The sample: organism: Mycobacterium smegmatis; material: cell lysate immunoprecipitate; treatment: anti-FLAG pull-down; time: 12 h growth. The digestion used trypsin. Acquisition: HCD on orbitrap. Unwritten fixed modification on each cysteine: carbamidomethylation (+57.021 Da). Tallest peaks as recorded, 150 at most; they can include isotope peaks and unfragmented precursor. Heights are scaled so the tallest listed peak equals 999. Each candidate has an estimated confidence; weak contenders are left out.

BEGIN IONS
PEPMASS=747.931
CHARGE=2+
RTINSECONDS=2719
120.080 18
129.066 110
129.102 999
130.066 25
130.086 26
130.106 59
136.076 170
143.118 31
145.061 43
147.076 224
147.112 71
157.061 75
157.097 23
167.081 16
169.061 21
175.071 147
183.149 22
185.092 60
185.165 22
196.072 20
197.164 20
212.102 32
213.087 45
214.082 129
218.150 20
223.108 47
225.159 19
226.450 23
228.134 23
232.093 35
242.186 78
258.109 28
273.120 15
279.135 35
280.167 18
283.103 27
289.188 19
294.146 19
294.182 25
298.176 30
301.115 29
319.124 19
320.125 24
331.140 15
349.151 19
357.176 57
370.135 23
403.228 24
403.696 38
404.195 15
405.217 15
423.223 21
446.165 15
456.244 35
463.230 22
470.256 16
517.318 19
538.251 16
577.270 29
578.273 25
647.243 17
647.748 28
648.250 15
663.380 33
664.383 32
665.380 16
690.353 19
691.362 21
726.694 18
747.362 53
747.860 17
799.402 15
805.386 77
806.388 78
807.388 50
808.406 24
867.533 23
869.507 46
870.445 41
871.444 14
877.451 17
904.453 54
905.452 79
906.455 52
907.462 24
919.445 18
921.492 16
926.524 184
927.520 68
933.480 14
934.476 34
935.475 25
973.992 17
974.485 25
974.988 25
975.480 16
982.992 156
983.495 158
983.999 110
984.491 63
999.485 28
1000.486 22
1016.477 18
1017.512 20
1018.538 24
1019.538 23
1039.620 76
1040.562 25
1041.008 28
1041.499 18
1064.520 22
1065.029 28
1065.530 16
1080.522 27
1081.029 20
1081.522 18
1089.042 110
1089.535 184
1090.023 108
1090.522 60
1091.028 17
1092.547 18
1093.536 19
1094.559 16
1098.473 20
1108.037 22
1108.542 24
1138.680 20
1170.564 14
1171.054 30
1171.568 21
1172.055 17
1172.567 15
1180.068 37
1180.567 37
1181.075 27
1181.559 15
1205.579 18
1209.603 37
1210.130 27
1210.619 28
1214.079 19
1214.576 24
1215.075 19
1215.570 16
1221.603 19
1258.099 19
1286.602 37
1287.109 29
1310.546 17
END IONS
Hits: {"VGAEVIGPGLAELAAK": "confident, 99%"}
Modifications: none
Formula: C67H115N17O21
Calculated monoisotopic mass: 1493.8453 Da
Explained intensity: 27%
Order taken from the database: V1-G2, P8-L13
Matched peaks:
129.102	a2
926.524	y10
1039.620	y11
147.112	y1
927.520	y10+i
130.106	a2+i
357.176	b4
869.507	y9
456.244	b5
212.102	GPG internal
258.109	GAE internal
130.086	y1-NH3
228.134	b3
157.097	b2
1138.680	y12
218.150	y2
289.188	y3